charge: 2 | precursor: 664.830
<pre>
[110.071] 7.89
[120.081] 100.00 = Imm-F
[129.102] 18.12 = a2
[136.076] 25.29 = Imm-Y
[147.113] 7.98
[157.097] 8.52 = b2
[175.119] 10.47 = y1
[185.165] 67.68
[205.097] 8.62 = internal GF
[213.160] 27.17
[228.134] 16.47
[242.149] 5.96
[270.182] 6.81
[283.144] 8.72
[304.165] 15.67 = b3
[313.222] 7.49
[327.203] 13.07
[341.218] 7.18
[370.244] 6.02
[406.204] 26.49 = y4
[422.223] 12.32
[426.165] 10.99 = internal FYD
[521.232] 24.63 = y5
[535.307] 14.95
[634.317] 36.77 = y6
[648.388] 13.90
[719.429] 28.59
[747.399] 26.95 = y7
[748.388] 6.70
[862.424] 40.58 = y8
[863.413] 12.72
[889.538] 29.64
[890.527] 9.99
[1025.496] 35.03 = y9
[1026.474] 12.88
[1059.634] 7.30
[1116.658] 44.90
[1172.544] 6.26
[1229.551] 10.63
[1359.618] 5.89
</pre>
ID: VGFYDLLDSSGR (confidence 99%)
Modifications: none
Formula: C59H89N15O20
Bond coverage: 8 of 11
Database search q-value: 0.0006
Protein: Lysine--tRNA ligase (lysS, E6MJB6)
Observed mass: 1327.645 Da
Order not shown by the fragments: V1-G2, S9-G11

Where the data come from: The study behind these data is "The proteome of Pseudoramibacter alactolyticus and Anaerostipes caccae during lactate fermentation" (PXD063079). Organisms in this study: Anaerostipes caccae and Pseudoramibacter alactolyticus. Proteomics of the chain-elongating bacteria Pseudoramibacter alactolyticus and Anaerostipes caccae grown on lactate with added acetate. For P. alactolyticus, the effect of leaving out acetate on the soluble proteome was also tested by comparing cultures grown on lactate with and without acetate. Recorded for this sample: material: cells; time: mid-exponential phase. Digestion protease: trypsin. Measured on Q Exactive (HCD).